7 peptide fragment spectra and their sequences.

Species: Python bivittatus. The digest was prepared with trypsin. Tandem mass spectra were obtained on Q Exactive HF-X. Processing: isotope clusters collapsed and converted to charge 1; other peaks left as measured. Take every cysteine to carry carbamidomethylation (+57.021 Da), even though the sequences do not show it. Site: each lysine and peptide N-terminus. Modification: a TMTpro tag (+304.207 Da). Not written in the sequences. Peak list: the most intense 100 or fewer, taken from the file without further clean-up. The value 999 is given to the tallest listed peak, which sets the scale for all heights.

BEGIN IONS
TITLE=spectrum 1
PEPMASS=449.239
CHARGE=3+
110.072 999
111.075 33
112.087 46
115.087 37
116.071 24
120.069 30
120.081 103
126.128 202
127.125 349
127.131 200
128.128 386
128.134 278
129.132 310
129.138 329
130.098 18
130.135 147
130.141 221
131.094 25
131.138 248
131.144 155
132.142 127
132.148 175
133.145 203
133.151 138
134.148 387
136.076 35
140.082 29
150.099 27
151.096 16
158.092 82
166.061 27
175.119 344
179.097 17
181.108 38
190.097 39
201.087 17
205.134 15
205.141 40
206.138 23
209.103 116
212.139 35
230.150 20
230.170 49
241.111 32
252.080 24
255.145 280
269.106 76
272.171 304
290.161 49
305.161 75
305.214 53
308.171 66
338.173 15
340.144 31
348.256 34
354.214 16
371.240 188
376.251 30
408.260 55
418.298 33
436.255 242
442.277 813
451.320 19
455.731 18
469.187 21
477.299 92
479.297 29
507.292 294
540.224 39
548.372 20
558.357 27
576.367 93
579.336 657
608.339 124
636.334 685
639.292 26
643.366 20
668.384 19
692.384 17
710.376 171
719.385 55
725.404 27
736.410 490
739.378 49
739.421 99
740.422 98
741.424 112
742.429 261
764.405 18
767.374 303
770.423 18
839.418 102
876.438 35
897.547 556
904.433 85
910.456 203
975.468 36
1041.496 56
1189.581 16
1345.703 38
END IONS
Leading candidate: MAEMHAVPR 99%
Annotated peaks:
m/z 175.119: y1 +R
m/z 272.171: y2 +P
m/z 371.240: y3 +V
m/z 442.277: y4 +A
m/z 579.336: y5 +H
m/z 710.376: y6 +M
m/z 839.418: y7 +E
m/z 910.456: y8 +A
m/z 455.731: y8++
m/z 436.255: b1 +M
m/z 507.292: b2 +A
m/z 636.334: b3 +E
m/z 767.374: b4 +M
m/z 904.433: b5 +H
m/z 975.468: b6 +A
m/z 158.092: y1-NH3
m/z 255.145: y2-NH3
m/z 354.214: y3-NH3
m/z 408.260: a1
m/z 479.297: a2
m/z 608.339: a3
m/z 739.378: a4
m/z 876.438: a5
m/z 1345.703: p
m/z 181.108: HA-CO internal
m/z 201.087: AE internal
m/z 209.103: HA internal
m/z 241.111: MH-CO internal
m/z 269.106: MH internal
m/z 308.171: HAV internal
m/z 340.144: MHA internal
m/z 469.187: AEMH internal
m/z 110.072: Imm-H
m/z 112.087: Imm-R-NH3
m/z 305.214: cleaved tag
m/z 126.128: reporter
m/z 127.125: reporter
m/z 127.131: reporter
m/z 128.128: reporter
m/z 128.134: reporter
m/z 129.132: reporter
m/z 129.138: reporter
m/z 130.135: reporter
m/z 130.141: reporter
m/z 131.138: reporter
m/z 131.144: reporter
m/z 132.142: reporter
m/z 132.148: reporter
m/z 133.145: reporter
m/z 133.151: reporter
m/z 134.148: reporter
m/z 111.075: Imm-H isotope

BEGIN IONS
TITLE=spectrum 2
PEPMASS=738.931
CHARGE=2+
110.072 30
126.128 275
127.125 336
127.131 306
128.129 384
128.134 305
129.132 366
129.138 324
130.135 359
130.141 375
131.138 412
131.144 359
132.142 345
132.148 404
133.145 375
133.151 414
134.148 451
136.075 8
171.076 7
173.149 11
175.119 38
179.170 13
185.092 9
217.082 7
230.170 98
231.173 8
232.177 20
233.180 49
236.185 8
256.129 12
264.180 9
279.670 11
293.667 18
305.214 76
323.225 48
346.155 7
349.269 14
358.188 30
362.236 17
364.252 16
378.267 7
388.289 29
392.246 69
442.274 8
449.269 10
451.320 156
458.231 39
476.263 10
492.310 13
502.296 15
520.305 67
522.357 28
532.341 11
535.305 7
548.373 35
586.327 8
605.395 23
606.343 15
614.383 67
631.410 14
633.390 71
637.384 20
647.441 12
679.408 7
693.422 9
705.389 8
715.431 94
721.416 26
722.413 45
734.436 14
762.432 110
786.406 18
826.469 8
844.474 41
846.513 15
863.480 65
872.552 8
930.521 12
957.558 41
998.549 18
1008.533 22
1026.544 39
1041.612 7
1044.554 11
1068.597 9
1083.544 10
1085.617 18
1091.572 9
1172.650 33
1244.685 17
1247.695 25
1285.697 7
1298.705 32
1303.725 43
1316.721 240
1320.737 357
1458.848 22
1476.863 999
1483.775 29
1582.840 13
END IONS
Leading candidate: SQLETYK 99%
Annotated peaks:
m/z 451.320: y1 +K
m/z 614.383: y2 +Y
m/z 715.431: y3 +T
m/z 844.474: y4 +E
m/z 957.558: y5 +L
m/z 1085.617: y6 +Q
m/z 392.246: b1 +S
m/z 520.305: b2 +Q
m/z 633.390: b3 +L
m/z 762.432: b4 +E
m/z 863.480: b5 +T
m/z 1026.544: b6 +Y
m/z 826.469: y4-H2O
m/z 1068.597: y6-NH3
m/z 502.296: b2-H2O
m/z 1008.533: b6-H2O
m/z 364.252: a1
m/z 492.310: a2
m/z 605.395: a3
m/z 734.436: a4
m/z 998.549: a6
m/z 1476.863: p
m/z 136.075: Imm-Y
m/z 305.214: cleaved tag
m/z 126.128: reporter
m/z 127.125: reporter
m/z 127.131: reporter
m/z 128.129: reporter
m/z 128.134: reporter
m/z 129.132: reporter
m/z 129.138: reporter
m/z 130.135: reporter
m/z 130.141: reporter
m/z 131.138: reporter
m/z 131.144: reporter
m/z 132.142: reporter
m/z 132.148: reporter
m/z 133.145: reporter
m/z 133.151: reporter
m/z 134.148: reporter

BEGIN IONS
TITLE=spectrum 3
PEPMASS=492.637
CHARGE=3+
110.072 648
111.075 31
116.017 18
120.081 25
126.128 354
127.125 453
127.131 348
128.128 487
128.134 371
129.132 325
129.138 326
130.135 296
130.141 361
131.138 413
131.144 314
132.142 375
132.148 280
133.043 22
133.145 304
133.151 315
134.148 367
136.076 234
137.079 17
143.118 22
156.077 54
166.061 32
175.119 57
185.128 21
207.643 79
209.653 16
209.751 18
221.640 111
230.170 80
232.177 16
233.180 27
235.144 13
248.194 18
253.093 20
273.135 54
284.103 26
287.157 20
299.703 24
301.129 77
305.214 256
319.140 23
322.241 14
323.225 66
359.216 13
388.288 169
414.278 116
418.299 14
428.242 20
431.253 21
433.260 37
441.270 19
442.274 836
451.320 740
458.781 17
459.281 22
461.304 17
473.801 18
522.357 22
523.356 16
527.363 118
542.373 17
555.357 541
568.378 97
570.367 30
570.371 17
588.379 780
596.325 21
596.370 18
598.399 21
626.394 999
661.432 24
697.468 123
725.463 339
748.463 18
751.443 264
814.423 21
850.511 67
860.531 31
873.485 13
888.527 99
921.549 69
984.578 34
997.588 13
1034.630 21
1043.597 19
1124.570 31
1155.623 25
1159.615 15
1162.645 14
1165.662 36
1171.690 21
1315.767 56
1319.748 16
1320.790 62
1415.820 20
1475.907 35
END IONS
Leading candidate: HIAVYHK 99%
Annotated peaks:
m/z 451.320: y1 +K
m/z 588.379: y2 +H
m/z 751.443: y3 +Y
m/z 850.511: y4 +V
m/z 921.549: y5 +A
m/z 1034.630: y6 +I
m/z 442.274: b1 +H
m/z 221.640: b1++
m/z 555.357: b2 +I
m/z 626.394: b3 +A
m/z 725.463: b4 +V
m/z 888.527: b5 +Y
m/z 570.367: y2-H2O
m/z 414.278: a1
m/z 527.363: a2
m/z 598.399: a3
m/z 697.468: a4
m/z 860.531: a5
m/z 1475.907: p
m/z 185.128: IA internal
m/z 273.135: YH-CO internal
m/z 301.129: YH internal
m/z 110.072: Imm-H
m/z 136.076: Imm-Y
m/z 305.214: cleaved tag
m/z 126.128: reporter
m/z 127.125: reporter
m/z 127.131: reporter
m/z 128.128: reporter
m/z 128.134: reporter
m/z 129.132: reporter
m/z 129.138: reporter
m/z 130.135: reporter
m/z 130.141: reporter
m/z 131.138: reporter
m/z 131.144: reporter
m/z 132.142: reporter
m/z 132.148: reporter
m/z 133.145: reporter
m/z 133.151: reporter
m/z 134.148: reporter
m/z 111.075: Imm-H isotope
m/z 137.079: Imm-Y isotope

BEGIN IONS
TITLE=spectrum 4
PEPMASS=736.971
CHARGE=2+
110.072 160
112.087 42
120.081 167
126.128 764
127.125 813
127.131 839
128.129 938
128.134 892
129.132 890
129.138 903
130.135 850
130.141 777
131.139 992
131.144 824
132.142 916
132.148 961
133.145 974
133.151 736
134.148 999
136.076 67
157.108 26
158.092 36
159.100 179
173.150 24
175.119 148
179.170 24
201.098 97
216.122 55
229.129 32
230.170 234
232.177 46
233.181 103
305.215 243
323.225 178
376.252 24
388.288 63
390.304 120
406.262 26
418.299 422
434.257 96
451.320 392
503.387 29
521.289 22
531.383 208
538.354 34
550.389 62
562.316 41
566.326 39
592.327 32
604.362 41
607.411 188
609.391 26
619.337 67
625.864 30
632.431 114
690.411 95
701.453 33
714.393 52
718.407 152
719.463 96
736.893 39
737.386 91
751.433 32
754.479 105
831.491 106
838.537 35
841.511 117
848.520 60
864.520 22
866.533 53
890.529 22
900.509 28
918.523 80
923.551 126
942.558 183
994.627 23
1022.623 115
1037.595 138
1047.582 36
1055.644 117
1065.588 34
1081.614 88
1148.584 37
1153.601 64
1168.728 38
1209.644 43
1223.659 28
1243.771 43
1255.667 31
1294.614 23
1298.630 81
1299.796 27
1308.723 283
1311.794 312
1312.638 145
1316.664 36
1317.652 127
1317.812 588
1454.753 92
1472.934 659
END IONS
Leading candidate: LITSFGVK 99%
Annotated peaks:
m/z 451.320: y1 +K
m/z 550.389: y2 +V
m/z 607.411: y3 +G
m/z 754.479: y4 +F
m/z 841.511: y5 +S
m/z 942.558: y6 +T
m/z 1055.644: y7 +I
m/z 418.299: b1 +L
m/z 531.383: b2 +I
m/z 632.431: b3 +T
m/z 719.463: b4 +S
m/z 866.533: b5 +F
m/z 923.551: b6 +G
m/z 1022.623: b7 +V
m/z 701.453: b4-H2O
m/z 848.520: b5-H2O
m/z 390.304: a1
m/z 503.387: a2
m/z 838.537: a5
m/z 994.627: a7
m/z 1472.934: p
m/z 120.081: Imm-F
m/z 305.215: cleaved tag
m/z 126.128: reporter
m/z 127.125: reporter
m/z 127.131: reporter
m/z 128.129: reporter
m/z 128.134: reporter
m/z 129.132: reporter
m/z 129.138: reporter
m/z 130.135: reporter
m/z 130.141: reporter
m/z 131.139: reporter
m/z 131.144: reporter
m/z 132.142: reporter
m/z 132.148: reporter
m/z 133.145: reporter
m/z 133.151: reporter
m/z 134.148: reporter

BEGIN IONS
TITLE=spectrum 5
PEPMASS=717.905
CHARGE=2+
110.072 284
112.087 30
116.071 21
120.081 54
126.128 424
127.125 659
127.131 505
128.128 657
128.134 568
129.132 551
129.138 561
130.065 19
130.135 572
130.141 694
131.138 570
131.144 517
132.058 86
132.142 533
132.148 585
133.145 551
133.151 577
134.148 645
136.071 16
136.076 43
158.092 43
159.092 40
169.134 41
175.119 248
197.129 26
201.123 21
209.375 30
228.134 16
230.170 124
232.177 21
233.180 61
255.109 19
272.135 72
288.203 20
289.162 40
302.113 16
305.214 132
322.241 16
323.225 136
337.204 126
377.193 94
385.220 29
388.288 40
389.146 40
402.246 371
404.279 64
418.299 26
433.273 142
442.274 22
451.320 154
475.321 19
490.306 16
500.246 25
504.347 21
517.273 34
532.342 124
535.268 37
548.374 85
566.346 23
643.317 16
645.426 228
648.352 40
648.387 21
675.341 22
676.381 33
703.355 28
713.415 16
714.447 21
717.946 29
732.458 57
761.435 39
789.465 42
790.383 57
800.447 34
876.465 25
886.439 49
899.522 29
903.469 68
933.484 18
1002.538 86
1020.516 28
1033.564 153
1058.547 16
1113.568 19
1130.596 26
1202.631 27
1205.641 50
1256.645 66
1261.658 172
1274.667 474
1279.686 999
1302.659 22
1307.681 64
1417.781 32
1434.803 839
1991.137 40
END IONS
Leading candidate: QVLSWDINR 99%
Annotated peaks:
m/z 175.119: y1 +R
m/z 289.162: y2 +N
m/z 402.246: y3 +I
m/z 517.273: y4 +D
m/z 703.355: y5 +W
m/z 790.383: y6 +S
m/z 903.469: y7 +L
m/z 1002.538: y8 +V
m/z 433.273: b1 +Q
m/z 532.342: b2 +V
m/z 645.426: b3 +L
m/z 732.458: b4 +S
m/z 1033.564: b6 +WD
m/z 158.092: y1-NH3
m/z 272.135: y2-NH3
m/z 385.220: y3-NH3
m/z 500.246: y4-NH3
m/z 886.439: y7-NH3
m/z 714.447: b4-H2O
m/z 504.347: a2
m/z 1434.803: p
m/z 389.146: SWD internal
m/z 112.087: Imm-R-NH3
m/z 159.092: Imm-W
m/z 305.214: cleaved tag
m/z 126.128: reporter
m/z 127.125: reporter
m/z 127.131: reporter
m/z 128.128: reporter
m/z 128.134: reporter
m/z 129.132: reporter
m/z 129.138: reporter
m/z 130.135: reporter
m/z 130.141: reporter
m/z 131.138: reporter
m/z 131.144: reporter
m/z 132.142: reporter
m/z 132.148: reporter
m/z 133.145: reporter
m/z 133.151: reporter
m/z 134.148: reporter

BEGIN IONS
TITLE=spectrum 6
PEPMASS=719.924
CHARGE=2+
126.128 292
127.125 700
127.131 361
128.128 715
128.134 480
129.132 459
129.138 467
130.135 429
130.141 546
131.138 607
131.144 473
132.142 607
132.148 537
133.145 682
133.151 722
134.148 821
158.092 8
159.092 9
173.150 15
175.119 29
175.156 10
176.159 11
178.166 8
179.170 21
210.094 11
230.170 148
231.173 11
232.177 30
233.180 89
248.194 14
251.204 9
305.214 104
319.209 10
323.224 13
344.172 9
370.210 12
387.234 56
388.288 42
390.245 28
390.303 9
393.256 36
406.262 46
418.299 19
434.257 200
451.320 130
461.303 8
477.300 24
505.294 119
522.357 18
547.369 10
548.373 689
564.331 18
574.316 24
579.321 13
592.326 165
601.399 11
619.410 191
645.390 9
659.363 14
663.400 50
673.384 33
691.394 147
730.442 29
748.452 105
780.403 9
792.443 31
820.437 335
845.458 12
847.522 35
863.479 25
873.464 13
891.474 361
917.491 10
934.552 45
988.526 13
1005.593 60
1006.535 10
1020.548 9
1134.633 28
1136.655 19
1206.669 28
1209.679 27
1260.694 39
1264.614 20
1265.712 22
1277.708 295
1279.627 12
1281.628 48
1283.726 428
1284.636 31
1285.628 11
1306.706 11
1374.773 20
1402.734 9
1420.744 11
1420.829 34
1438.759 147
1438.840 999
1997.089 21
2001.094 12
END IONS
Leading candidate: EASVEAPK 99%
Annotated peaks:
m/z 451.320: y1 +K
m/z 548.373: y2 +P
m/z 619.410: y3 +A
m/z 748.452: y4 +E
m/z 847.522: y5 +V
m/z 934.552: y6 +S
m/z 1005.593: y7 +A
m/z 434.257: b1 +E
m/z 505.294: b2 +A
m/z 592.326: b3 +S
m/z 691.394: b4 +V
m/z 820.437: b5 +E
m/z 891.474: b6 +A
m/z 988.526: b7 +P
m/z 601.399: y3-H2O
m/z 730.442: y4-H2O
m/z 574.316: b3-H2O
m/z 673.384: b4-H2O
m/z 873.464: b6-H2O
m/z 406.262: a1
m/z 477.300: a2
m/z 564.331: a3
m/z 663.400: a4
m/z 792.443: a5
m/z 863.479: a6
m/z 1438.840: p
m/z 305.214: cleaved tag
m/z 126.128: reporter
m/z 127.125: reporter
m/z 127.131: reporter
m/z 128.128: reporter
m/z 128.134: reporter
m/z 129.132: reporter
m/z 129.138: reporter
m/z 130.135: reporter
m/z 130.141: reporter
m/z 131.138: reporter
m/z 131.144: reporter
m/z 132.142: reporter
m/z 132.148: reporter
m/z 133.145: reporter
m/z 133.151: reporter
m/z 134.148: reporter

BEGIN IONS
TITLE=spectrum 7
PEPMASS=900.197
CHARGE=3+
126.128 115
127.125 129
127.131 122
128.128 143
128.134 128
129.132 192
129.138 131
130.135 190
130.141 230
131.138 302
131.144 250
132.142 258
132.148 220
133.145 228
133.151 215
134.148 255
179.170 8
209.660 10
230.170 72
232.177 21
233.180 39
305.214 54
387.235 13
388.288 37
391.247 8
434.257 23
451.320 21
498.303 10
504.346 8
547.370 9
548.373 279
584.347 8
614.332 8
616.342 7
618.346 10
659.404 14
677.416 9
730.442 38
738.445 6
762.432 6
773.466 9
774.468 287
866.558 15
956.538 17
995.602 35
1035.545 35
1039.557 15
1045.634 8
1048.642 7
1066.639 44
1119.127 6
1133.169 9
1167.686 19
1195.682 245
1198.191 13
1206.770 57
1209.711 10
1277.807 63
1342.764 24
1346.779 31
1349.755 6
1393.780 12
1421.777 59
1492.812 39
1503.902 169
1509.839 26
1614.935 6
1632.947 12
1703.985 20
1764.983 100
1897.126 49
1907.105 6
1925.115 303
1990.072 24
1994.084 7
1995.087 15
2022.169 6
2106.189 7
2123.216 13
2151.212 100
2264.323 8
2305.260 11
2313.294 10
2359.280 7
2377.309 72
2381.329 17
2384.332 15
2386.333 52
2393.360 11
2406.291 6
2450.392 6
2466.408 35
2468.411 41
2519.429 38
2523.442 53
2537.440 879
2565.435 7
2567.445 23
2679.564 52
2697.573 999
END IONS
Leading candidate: EKEAEPEAKPEPK 99%
Annotated peaks:
m/z 451.320: y1 +K
m/z 548.373: y2 +P
m/z 677.416: y3 +E
m/z 774.468: y4 +P
m/z 1206.770: y5 +K
m/z 1277.807: y6 +A
m/z 1503.902: y8 +PE
m/z 1632.947: y9 +E
m/z 1703.985: y10 +A
m/z 1133.169: y12++ +KE
m/z 434.257: b1 +E
m/z 866.558: b2 +K
m/z 995.602: b3 +E
m/z 498.303: b3++
m/z 1066.639: b4 +A
m/z 1195.682: b5 +E
m/z 1421.777: b7 +PE
m/z 1492.812: b8 +A
m/z 1925.115: b9 +K
m/z 2022.169: b10 +P
m/z 2151.212: b11 +E
m/z 659.404: y3-H2O
m/z 1614.935: y9-H2O
m/z 1907.105: b9-H2O
m/z 1167.686: a5
m/z 1393.780: a7
m/z 1897.126: a9
m/z 2123.216: a11
m/z 730.442: PEAK internal
m/z 762.432: KEAE internal
m/z 956.538: PEAKPE internal
m/z 305.214: cleaved tag
m/z 126.128: reporter
m/z 127.125: reporter
m/z 127.131: reporter
m/z 128.128: reporter
m/z 128.134: reporter
m/z 129.132: reporter
m/z 129.138: reporter
m/z 130.135: reporter
m/z 130.141: reporter
m/z 131.138: reporter
m/z 131.144: reporter
m/z 132.142: reporter
m/z 132.148: reporter
m/z 133.145: reporter
m/z 133.151: reporter
m/z 134.148: reporter